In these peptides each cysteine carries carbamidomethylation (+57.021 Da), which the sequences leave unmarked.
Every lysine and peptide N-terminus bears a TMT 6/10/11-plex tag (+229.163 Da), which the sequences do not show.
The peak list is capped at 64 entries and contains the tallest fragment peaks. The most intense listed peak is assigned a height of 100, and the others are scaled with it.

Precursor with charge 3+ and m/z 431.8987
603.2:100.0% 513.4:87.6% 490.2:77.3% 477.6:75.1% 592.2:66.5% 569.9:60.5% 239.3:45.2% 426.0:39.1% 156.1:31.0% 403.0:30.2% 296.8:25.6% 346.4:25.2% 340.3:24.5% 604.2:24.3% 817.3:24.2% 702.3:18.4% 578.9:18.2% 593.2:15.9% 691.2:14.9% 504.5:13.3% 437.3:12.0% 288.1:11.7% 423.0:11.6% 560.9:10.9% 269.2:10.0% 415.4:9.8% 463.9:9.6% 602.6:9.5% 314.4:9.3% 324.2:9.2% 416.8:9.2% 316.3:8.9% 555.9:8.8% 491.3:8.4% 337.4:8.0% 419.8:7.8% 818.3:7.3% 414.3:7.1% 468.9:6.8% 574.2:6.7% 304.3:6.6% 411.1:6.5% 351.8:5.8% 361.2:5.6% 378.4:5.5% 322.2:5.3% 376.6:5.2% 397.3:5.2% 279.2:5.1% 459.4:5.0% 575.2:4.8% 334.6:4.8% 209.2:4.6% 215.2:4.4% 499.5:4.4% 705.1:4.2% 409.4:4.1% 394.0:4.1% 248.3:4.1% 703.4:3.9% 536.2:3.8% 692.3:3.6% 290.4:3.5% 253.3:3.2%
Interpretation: MEIVDHALH, 0.99
Modified residues: only the fixed ones | Formula: C54[13C]4H93N14[15N]O16S | Precursor mass error: -0.6 ppm | Share of listed intensity explained: 78% | Backbone bonds with an ion: 8 of 8 | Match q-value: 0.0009 | Species: Homo sapiens | Observed mass: 1292.674 Da | Order taken from the database: none
What each peak is: 156.1 y(1) | 239.3 y(4)++ | 269.2 y(2) | 296.8 y(5)++ | 322.2 y(3)-H2O | 340.3 y(3) | 346.4 y(6)++ | 351.8 b(4)++ | 361.2 b(1) | 403.0 y(7)++ | 409.4 b(5)++ | 426.0 precursor-H2O+++ | 477.6 b(6)++ | 490.2 b(2) | 491.3 b(2) M+1 | 504.5 b(7)-H2O++ | 513.4 b(7)++ | 560.9 b(8)-H2O++ | 569.9 b(8)++ | 592.2 y(5) | 593.2 y(5) M+1 | 603.2 b(3) | 604.2 b(3) M+1 | 691.2 y(6) | 692.3 y(6) M+1 | 702.3 b(4) | 703.4 b(4) M+1 | 817.3 b(5) | 818.3 b(5) M+1

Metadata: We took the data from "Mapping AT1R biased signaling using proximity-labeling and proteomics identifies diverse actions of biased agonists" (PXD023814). The sample was prepared from Homo sapiens. The digestion used trypsin. Fragmented by CID. Fragment tolerance: 0.5 m/z.